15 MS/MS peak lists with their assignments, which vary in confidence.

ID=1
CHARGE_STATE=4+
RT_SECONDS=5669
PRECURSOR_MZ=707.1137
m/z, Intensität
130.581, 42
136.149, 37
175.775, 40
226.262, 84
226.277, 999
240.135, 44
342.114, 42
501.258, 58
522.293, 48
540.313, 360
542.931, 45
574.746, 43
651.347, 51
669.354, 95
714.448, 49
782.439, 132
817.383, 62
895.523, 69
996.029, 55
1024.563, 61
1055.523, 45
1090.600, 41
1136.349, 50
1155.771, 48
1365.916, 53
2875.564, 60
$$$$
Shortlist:
- GVQSQAM(+15.99)VLAASSADGAQLELLEPPAGAK | low
Peaks accounted for: y6 = 540.313; y7 = 669.354; y8 = 782.439; y9 = 895.523; y10 = 1024.563; b8 = 817.383; y7-H2O = 651.347; y21-H2O^2 = 996.029; b11-NH3 = 1055.523

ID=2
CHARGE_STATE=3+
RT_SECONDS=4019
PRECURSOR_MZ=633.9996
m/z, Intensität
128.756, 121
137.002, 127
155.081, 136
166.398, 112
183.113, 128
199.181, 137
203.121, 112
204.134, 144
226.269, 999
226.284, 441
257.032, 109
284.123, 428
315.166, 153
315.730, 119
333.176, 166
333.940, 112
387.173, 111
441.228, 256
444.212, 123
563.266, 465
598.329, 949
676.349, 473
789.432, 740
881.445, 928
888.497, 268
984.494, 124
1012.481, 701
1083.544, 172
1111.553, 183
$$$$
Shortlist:
- VRDVQPGEMVIITEEGK | very high
Mods: none
Matched intensity: 69%
Source protein: amidophosphoribosyltransferase (CHLRE_05g234638v5, A0A2K3DSL4)
Protein positions: 314-330
Protein's organism: Chlamydomonas reinhardtii
Order not fixed by the main ion series: V1-Q5, P6-E8, T13-E14, G16-K17
Peaks accounted for: y2 = 204.134; y3 = 333.176; y5 = 563.266; y6 = 676.349; y7 = 789.432; y8 = 888.497; b5 = 598.329; b8 = 881.445; b8^2 = 441.228; b9 = 1012.481; b10 = 1111.553; y3-H2O = 315.166; y4-H2O = 444.212; a9 = 984.494; PG internal = 155.081; PGE internal = 284.123

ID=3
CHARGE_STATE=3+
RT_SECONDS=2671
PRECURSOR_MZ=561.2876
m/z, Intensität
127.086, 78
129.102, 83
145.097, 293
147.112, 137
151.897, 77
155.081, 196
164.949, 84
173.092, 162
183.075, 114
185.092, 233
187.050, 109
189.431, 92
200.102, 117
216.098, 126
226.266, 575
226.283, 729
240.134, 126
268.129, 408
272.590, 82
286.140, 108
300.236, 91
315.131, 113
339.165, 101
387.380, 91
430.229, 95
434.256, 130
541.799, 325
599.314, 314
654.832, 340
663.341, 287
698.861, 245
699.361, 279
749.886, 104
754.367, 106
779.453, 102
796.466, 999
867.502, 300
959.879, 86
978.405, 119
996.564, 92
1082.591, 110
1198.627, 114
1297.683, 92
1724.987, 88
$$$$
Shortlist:
- (+42.01)-AATAQDSQAPLRGPEK | very high
Mods: acetylation on the N-terminus
Matched intensity: 64%
Source protein: Coatomer subunit gamma (CHLRE_06g310750v5, A0A2K3DRN1)
Protein positions: 2-17
Protein's organism: Chlamydomonas reinhardtii
Order not fixed by the main ion series: A1-A2, S7-Q8, P10-R12, G13-E15
Peaks accounted for: y1 = 147.112; y4 = 430.229; y7 = 796.466; y8 = 867.502; y8^2 = 434.256; y10 = 1082.591; y10^2 = 541.799; y11^2 = 599.314; y12^2 = 663.341; y13^2 = 698.861; b2 = 185.092; b3 = 286.140; y1-H2O = 129.102; y12-NH3^2 = 654.832; b3-H2O = 268.129; b4-H2O = 339.165; GP-CO internal = 127.086; AT-CO internal = 145.097; GP internal = 155.081; AT internal = 173.092; AQ internal = 200.102; SQ internal = 216.098; AQD internal = 315.131; y13^2 isotope = 699.361

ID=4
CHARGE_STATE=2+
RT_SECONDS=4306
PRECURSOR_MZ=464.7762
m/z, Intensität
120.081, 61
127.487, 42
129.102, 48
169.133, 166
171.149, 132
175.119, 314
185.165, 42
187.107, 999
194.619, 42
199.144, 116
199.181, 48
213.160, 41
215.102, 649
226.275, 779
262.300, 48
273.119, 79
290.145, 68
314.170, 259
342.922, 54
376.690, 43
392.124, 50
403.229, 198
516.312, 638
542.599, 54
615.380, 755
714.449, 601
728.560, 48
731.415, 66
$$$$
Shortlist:
- DVVVLIDR | very high
Mods: none
Matched intensity: 76%
Source protein: Uridine 5'-monophosphate synthase (CHLRE_01g048950v5, A0A2K3E7W9)
Protein positions: 176-183
Protein's organism: Chlamydomonas reinhardtii
Order not fixed by the main ion series: D1-V2
Peaks accounted for: y1 = 175.119; y2 = 290.145; y3 = 403.229; y4 = 516.312; y5 = 615.380; y6 = 714.449; b2 = 215.102; b3 = 314.170; y2-NH3 = 273.119; a2 = 187.107; VV-CO internal = 171.149; VL-CO internal = 185.165; VV internal = 199.144; VL internal = 213.160

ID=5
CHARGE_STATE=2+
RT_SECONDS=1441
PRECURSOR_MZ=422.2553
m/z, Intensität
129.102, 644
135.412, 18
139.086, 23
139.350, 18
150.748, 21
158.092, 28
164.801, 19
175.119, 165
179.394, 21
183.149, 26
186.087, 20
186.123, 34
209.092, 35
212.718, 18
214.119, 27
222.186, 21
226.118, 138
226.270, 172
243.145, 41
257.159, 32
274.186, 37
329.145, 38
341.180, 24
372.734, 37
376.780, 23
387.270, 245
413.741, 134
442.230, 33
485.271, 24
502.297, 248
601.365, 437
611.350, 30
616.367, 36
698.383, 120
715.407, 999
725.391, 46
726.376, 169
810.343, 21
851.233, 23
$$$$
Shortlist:
- KNVDLVR | very high
Mods: none
Matched intensity: 65%
Source protein: Uncharacterized protein (CHLRE_03g151650v5, A0A2K3DVQ6)
Protein positions: 164-170
Protein's organism: Chlamydomonas reinhardtii
Order not fixed by the main ion series: none
Peaks accounted for: y1 = 175.119; y2 = 274.186; y3 = 387.270; y4 = 502.297; y5 = 601.365; y6 = 715.407; b2 = 243.145; y1-NH3 = 158.092; y2-NH3 = 257.159; y4-NH3 = 485.271; y6-NH3 = 698.383; b2-NH3 = 226.118; precursor-NH3^2 = 413.741; NV-CO internal = 186.123; NV internal = 214.119; NVD internal = 329.145; NVDL internal = 442.230

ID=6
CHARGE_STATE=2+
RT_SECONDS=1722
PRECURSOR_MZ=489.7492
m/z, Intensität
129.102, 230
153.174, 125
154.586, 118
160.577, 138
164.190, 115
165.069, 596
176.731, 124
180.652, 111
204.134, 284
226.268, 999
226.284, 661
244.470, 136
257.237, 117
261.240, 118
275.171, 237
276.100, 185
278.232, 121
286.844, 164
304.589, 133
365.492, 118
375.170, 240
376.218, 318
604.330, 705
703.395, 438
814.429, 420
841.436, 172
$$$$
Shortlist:
- M(+15.99)QVLDTAGK | very high
Mods: oxidation on M1
Matched intensity: 43%
Source protein: Dihydrolipoyl dehydrogenase (CHLRE_01g016514v5, A0A2K3E5S1)
Protein positions: 391-399
Protein's organism: Chlamydomonas reinhardtii
Order not fixed by the main ion series: M1-Q2, L4-D5, G8-K9
Peaks accounted for: y2 = 204.134; y3 = 275.171; y4 = 376.218; y6 = 604.330; y7 = 703.395; b2 = 276.100; b3 = 375.170; y1-H2O = 129.102; y8-NH3 = 814.429

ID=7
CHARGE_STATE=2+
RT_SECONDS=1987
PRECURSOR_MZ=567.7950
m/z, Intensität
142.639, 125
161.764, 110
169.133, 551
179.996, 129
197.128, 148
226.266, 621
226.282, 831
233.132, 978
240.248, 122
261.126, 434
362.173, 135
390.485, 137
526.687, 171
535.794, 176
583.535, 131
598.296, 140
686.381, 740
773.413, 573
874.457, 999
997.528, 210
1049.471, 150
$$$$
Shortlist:
- M(+15.99)LTSPNQSLK | high
Mods: oxidation on M1
Matched intensity: 55%
Source protein: DNA-directed RNA polymerase subunit alpha (rpoA, Q8HUH2)
Protein positions: 237-246
Protein's organism: Chlamydomonas reinhardtii
Order not fixed by the main ion series: M1-L2, P5-K10
Peaks accounted for: y6 = 686.381; y7 = 773.413; y8 = 874.457; b2 = 261.126; b3 = 362.173; b2-CH4SO = 197.128; a2 = 233.132; precursor-CH4SO^2 = 535.794

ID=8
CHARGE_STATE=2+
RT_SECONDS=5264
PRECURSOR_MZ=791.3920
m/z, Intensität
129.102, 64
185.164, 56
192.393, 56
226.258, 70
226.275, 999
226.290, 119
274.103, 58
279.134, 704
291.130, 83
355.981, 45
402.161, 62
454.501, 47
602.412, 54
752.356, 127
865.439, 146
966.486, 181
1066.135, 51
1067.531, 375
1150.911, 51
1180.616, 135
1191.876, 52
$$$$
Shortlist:
- TGDQLTTLDEYIGR | high
Mods: none
Matched intensity: 31%
Source protein: Heat shock protein 90B (HSP90B, A0A220IUF1)
Protein positions: 542-555
Protein's organism: Chlamydomonas reinhardtii
Order not fixed by the main ion series: T1-D3, D9-R14
Peaks accounted for: y6 = 752.356; y7 = 865.439; y8 = 966.486; y9 = 1067.531; y10 = 1180.616; b3 = 274.103; b4 = 402.161

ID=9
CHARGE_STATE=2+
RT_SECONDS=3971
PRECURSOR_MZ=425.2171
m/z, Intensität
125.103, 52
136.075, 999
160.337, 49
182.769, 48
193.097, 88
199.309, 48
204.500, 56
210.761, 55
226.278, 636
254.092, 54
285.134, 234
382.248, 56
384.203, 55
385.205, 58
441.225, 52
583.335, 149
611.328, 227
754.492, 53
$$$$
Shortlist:
- FHVGLGYG | very high
Mods: none
Matched intensity: 58%
Source protein: Bacterial surface antigen (D15) domain-containing protein (CHLRE_09g388097v5, A0A2K3DDY0)
Protein positions: 644-651
Protein's organism: Chlamydomonas reinhardtii
Order not fixed by the main ion series: F1-H2, L5-G6, Y7-G8
Peaks accounted for: b2 = 285.134; b3 = 384.203; b4 = 441.225; b6 = 611.328; a6 = 583.335; imm(Y) = 136.075

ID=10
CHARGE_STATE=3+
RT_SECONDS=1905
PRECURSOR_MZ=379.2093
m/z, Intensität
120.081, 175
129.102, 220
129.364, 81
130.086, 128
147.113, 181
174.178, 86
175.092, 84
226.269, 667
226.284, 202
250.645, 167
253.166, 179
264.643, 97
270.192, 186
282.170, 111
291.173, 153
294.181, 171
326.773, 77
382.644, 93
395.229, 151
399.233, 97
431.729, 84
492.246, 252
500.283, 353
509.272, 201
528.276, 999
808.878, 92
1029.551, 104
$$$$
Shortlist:
- LREEVNTFK | very high
Mods: none
Matched intensity: 63%
Source protein: Uncharacterized protein (CHLRE_18g749797v5, A0A2K3CNK3)
Protein positions: 1003-1011
Protein's organism: Chlamydomonas reinhardtii
Order not fixed by the main ion series: L1-R2
Peaks accounted for: y1 = 147.113; y2 = 294.181; y3 = 395.229; y4 = 509.272; b2 = 270.192; b3 = 399.233; b4 = 528.276; b4^2 = 264.643; y1-H2O = 129.102; y1-NH3 = 130.086; y4-NH3 = 492.246; b2-NH3 = 253.166; a4 = 500.283; imm(F) = 120.081

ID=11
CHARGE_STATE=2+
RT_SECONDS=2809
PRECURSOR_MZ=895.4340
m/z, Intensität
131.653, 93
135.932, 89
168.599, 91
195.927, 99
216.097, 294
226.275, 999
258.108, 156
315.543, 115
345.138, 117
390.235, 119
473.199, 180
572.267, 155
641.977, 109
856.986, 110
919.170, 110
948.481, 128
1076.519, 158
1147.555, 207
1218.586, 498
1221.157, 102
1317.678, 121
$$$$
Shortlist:
- SQEQVAAEQSEAAAAATK | high
Mods: none
Matched intensity: 50%
Source protein: PB1 domain-containing protein (CHLRE_10g430501v5, A0A2K3D9U2)
Protein positions: 502-519
Protein's organism: Chlamydomonas reinhardtii
Order not fixed by the main ion series: S1-Q2, E8-A14, A15-K18
Peaks accounted for: y4 = 390.235; y11 = 1076.519; y12 = 1147.555; y13 = 1218.586; y14 = 1317.678; b2 = 216.097; b3 = 345.138; b4 = 473.199; b5 = 572.267; QE internal = 258.108

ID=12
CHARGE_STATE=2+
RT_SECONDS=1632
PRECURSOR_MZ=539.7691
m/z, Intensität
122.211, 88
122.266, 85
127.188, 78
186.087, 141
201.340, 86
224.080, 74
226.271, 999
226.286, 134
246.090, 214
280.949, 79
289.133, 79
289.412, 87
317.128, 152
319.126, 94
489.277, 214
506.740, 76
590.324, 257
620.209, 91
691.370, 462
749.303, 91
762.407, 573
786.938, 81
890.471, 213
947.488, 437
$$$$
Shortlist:
- MGGAATTGTVGR | very high
Mods: none
Matched intensity: 56%
Source protein: Low-CO2 inducible protein LCIC (LciC, Q75NZ1)
Protein positions: 380-391
Protein's organism: Chlamydomonas reinhardtii
Order not fixed by the main ion series: G8-R12
Peaks accounted for: y5 = 489.277; y6 = 590.324; y7 = 691.370; y8 = 762.407; y10 = 890.471; y11 = 947.488; b3 = 246.090; b4 = 317.128; a4 = 289.133; GGA internal = 186.087

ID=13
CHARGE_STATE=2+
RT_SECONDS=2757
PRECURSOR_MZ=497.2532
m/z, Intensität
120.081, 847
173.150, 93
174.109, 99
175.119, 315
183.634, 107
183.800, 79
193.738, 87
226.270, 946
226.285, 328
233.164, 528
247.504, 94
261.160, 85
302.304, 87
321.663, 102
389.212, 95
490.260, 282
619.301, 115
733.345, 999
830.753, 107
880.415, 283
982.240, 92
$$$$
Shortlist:
- LFNETVDR | very high
Mods: none
Matched intensity: 62%
Order not fixed by the main ion series: V6-D7
Peaks accounted for: y1 = 175.119; y3 = 389.212; y4 = 490.260; y5 = 619.301; y6 = 733.345; y7 = 880.415; b2 = 261.160; a2 = 233.164; imm(F) = 120.081

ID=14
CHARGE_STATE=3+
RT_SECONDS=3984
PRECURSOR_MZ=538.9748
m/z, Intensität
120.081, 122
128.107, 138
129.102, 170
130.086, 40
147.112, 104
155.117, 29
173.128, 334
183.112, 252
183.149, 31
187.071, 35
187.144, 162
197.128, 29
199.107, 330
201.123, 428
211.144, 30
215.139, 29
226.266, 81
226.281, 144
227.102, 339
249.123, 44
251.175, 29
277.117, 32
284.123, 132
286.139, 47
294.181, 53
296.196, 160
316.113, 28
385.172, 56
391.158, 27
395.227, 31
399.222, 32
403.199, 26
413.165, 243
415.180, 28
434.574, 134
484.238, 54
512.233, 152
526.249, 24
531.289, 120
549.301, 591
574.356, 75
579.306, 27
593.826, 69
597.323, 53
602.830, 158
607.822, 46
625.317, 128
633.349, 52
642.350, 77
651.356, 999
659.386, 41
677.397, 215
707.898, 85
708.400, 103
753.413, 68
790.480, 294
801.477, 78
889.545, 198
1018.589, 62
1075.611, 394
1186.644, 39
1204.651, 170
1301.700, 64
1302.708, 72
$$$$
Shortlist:
- VTIPEGEVIKPGTFK | very high
Mods: none
Matched intensity: 89%
Source protein: DnaJ-like protein (CHLRE_17g701500v5, A0A2K3CNY6)
Protein positions: 326-340
Protein's organism: Chlamydomonas reinhardtii
Order not fixed by the main ion series: V1-T2, P11-G12
Peaks accounted for: y1 = 147.112; y2 = 294.181; y3 = 395.227; y5 = 549.301; y6 = 677.397; y7 = 790.480; y8 = 889.545; y9 = 1018.589; y10 = 1075.611; y11 = 1204.651; y11^2 = 602.830; y12 = 1301.700; y12^2 = 651.356; y12^3 = 434.574; y13^2 = 707.898; b2 = 201.123; b6 = 597.323; y1-H2O = 129.102; y1-NH3 = 130.086; y5-H2O = 531.289; y6-H2O = 659.386; y11-H2O = 1186.644; y11-H2O^2 = 593.826; y12-H2O^2 = 642.350; b2-H2O = 183.112; b3-H2O = 296.196; b6-H2O = 579.306; a2 = 173.128; IP-CO internal = 183.149; EG internal = 187.071; TI-CO internal = 187.144; TI-H2O internal = 197.128; PE-CO internal = 199.107; IP internal = 211.144; TI internal = 215.139; PE internal = 227.102; TF internal = 249.123; PEG internal = 284.123; GEV internal = 286.139; EGE internal = 316.113; GEVI internal = 399.222; PGTF internal = 403.199; PEGE internal = 413.165; EGEV internal = 415.180; PEGEV internal = 512.233; PEGEVI internal = 625.317; imm(F) = 120.081; y13^2 isotope = 708.400; y12 isotope = 1302.708

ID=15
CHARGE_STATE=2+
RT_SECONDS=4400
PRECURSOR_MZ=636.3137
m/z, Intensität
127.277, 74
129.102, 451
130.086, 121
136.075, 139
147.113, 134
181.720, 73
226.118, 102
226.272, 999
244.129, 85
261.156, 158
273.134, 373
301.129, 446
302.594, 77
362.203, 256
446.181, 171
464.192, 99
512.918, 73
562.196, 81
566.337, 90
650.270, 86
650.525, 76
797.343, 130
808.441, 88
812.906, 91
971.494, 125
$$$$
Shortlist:
- HYYWFLTNK | very high
Mods: none
Matched intensity: 62%
Source protein: Plectin/eS10 N-terminal domain-containing protein (CHLRE_09g411100v5, A8J4Q3)
Protein positions: 64-72
Protein's organism: Chlamydomonas reinhardtii
Order not fixed by the main ion series: H1-Y2
Peaks accounted for: y1 = 147.113; y2 = 261.156; y3 = 362.203; y6 = 808.441; y7 = 971.494; b2 = 301.129; b3 = 464.192; b4 = 650.270; b5 = 797.343; y1-H2O = 129.102; y1-NH3 = 130.086; y2-NH3 = 244.129; b3-H2O = 446.181; a2 = 273.134; imm(Y) = 136.075

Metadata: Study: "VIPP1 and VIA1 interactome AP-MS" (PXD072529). The study's record names Synechocystis sp. PCC 6803 and Chlamydomonas reinhardtii. Sample conditions: extract: co-immunoprecipitation eluate, in-gel trypsin digest. Proteolytic enzyme: trypsin. Precursors were fragmented using HCD.